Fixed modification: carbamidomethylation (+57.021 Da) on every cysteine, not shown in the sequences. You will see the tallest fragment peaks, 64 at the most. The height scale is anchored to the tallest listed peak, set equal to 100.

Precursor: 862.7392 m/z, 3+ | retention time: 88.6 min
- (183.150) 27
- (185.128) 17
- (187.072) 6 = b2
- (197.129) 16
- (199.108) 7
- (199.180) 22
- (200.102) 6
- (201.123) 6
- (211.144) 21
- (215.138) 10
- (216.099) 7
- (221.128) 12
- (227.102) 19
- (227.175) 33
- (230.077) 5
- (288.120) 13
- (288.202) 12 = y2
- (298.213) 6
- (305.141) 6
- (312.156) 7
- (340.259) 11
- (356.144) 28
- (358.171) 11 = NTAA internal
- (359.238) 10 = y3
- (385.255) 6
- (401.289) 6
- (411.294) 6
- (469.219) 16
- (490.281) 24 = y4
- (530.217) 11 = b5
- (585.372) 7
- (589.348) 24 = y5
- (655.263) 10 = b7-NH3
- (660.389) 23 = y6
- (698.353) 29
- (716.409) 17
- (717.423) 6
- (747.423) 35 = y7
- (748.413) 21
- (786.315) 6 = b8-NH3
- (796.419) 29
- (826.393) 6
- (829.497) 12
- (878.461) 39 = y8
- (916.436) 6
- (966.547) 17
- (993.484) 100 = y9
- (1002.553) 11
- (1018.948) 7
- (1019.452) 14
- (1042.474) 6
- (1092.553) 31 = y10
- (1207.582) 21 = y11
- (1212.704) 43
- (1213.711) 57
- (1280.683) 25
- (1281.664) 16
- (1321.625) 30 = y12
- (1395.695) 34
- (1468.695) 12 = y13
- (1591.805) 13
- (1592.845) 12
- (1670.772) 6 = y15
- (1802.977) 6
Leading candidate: DAQNTAAMLTTFNDVDMSAVMALR [very strong]
Elemental formula: C107H176N30O38S3; Cleavages seen: 15 of 23; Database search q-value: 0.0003; Measured neutral mass: 2585.196 Da

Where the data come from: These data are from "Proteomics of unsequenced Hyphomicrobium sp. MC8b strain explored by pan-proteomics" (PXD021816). The sample is from Hyphomicrobium sp. MC8b. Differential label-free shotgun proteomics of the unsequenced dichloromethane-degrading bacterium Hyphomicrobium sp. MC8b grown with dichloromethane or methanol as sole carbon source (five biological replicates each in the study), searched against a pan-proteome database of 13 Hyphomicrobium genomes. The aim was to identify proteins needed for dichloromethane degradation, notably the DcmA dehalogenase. Sample details: strain: MC8b; material: cells; medium: mineral minimal medium; time: exponential phase; genome: PRJEB40967. Cleavage enzyme: trypsin. Tandem mass spectra were obtained on Q Exactive HF.